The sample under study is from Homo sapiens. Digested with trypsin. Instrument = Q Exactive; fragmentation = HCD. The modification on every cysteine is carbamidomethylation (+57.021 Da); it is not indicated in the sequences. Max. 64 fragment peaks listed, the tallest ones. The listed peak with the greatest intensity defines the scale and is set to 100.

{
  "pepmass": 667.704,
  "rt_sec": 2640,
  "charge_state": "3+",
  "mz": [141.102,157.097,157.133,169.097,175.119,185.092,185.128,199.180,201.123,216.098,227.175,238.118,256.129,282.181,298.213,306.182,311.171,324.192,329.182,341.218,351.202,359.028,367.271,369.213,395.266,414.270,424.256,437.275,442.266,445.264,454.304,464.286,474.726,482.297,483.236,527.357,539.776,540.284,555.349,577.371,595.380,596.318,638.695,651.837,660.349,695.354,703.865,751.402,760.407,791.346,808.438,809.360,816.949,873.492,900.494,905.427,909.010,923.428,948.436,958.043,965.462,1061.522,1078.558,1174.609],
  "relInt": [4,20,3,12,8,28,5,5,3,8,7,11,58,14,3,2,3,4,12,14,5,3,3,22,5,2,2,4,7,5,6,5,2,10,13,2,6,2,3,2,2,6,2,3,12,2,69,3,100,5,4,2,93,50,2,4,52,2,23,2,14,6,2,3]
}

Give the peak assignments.
141.102 = int PA-CO; 157.097 = a2; 157.133 = int AL-CO; 169.097 = int PA; 175.119 = y1; 185.092 = b2; 185.128 = int AL; 199.180 = int LL-CO; 201.123 = int LS; 216.098 = int SQ; 227.175 = int LL; 238.118 = b3-H2O; 256.129 = b3; 282.181 = int PAL; 298.213 = int ALL; 311.171 = int LSQ-H2O; 329.182 = int LSQ; 341.218 = a4; 351.202 = b4-H2O; 369.213 = b4; 395.266 = int PALL; 442.266 = int LLSQ; 445.264 = y3; 454.304 = a5; 464.286 = b5-H2O; 474.726 = y7-NH3++; 482.297 = b5; 483.236 = y7++; 539.776 = y8++; 577.371 = b6-H2O; 595.380 = b6; 596.318 = y9++; 638.695 = y16+++; 651.837 = y10-NH3++; 660.349 = y10++; 695.354 = y11-NH3++; 703.865 = y11++; 751.402 = y12-H2O++; 760.407 = y12++; 791.346 = int PYMENR; 808.438 = y13-NH3++; 816.949 = y13++; 873.492 = y14++; 900.494 = y15-NH3++; 909.010 = y15++; 948.436 = y7-NH3; 965.462 = y7; 1061.522 = y8-NH3; 1174.609 = y9-NH3

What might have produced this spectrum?
SPALLLSQLLPYMENRR (confident)